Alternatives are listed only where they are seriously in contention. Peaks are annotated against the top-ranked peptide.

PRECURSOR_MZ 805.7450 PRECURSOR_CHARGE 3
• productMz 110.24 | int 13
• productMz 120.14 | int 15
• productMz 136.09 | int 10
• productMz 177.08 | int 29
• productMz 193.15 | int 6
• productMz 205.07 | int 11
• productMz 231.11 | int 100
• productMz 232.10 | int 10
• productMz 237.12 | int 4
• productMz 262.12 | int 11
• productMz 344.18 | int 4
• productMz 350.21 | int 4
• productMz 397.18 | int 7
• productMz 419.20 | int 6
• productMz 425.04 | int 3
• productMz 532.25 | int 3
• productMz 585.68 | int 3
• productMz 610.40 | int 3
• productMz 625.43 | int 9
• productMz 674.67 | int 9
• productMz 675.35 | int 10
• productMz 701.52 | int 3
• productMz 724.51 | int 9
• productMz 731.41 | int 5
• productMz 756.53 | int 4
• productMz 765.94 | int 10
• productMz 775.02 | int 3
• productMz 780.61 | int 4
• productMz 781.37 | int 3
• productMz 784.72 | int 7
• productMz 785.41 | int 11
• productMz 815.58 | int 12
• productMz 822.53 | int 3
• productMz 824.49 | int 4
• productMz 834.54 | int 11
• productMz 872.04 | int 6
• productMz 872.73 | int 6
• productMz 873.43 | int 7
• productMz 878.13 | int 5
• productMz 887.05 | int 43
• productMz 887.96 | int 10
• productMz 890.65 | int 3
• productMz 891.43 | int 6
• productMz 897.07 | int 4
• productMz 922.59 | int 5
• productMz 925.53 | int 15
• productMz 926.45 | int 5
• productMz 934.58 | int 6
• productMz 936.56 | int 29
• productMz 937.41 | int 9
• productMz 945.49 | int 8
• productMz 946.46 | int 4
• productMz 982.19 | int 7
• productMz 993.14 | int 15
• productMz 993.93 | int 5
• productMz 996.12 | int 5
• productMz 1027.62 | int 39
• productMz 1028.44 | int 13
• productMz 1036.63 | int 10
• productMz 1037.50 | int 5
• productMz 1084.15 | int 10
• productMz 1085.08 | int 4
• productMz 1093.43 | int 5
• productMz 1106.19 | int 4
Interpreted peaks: y2 231.11; y3 344.18; y7 780.61; y17++ 996.12; y19++ 1106.19; b2 205.07; b3 262.12; b4 425.04; b15++ 887.05; b16++ 936.56; b17++ 993.14; b18++ 1036.63; b18-H2O++ 1027.62; b19-H2O++ 1084.15; a2 177.08; imm H 110.24; imm F 120.14; imm Y 136.09
Suggested sequence: GFGYVELENREDLIHVLSLPD (confidence 0.99)
Formula: C109H167N27O35
Precursor mass error: +0.6 ppm
Matched intensity: 54%
Taxon: Drosophila melanogaster
Order taken from the database: G1-F2, V5-I14, P20-D21

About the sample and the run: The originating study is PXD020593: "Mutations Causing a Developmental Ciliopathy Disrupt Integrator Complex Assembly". The study's record names Drosophila melanogaster and Homo sapiens. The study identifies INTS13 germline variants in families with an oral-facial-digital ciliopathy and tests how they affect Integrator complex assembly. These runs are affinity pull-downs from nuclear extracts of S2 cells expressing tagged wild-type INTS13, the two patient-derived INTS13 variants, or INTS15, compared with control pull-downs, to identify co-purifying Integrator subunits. The sample: strain: S2. Proteins were digested with trypsin. What were the spectra measured on? Orbitrap Fusion. Expect fragment mass errors of up to 0.5 m/z.